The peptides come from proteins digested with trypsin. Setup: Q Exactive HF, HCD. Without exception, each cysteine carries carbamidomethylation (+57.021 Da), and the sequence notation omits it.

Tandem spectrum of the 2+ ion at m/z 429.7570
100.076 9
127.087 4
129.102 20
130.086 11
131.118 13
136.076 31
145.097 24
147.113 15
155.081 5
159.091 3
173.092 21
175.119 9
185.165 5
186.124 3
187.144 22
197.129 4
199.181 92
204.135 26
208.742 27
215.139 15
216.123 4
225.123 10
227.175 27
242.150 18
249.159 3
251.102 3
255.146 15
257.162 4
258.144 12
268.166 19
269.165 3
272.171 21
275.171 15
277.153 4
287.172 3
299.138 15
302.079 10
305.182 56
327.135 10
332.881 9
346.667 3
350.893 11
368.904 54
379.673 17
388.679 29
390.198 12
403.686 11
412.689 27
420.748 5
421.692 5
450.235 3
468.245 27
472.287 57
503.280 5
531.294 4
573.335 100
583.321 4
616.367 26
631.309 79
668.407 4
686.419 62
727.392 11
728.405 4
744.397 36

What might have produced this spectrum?
#1 ATLTSIPR - confident

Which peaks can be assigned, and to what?
573.335 is y5, 686.419 is y6, 472.287 is y4, 145.097 is a2, 173.092 is b2, 272.171 is y2, 268.166 is b3-H2O, 255.146 is y2-NH3, 175.119 is y1, 420.748 is precursor-H2O++, 155.081 is b2-H2O, 668.407 is y6-H2O, 287.172 is y5++
Probably mixed in: ILYYTGK (2+), giving 147.113 is y1, 204.135 is y2, 227.175 is b2, 305.182 is y3, 468.245 is y4, 631.309 is y5, 744.397 is y6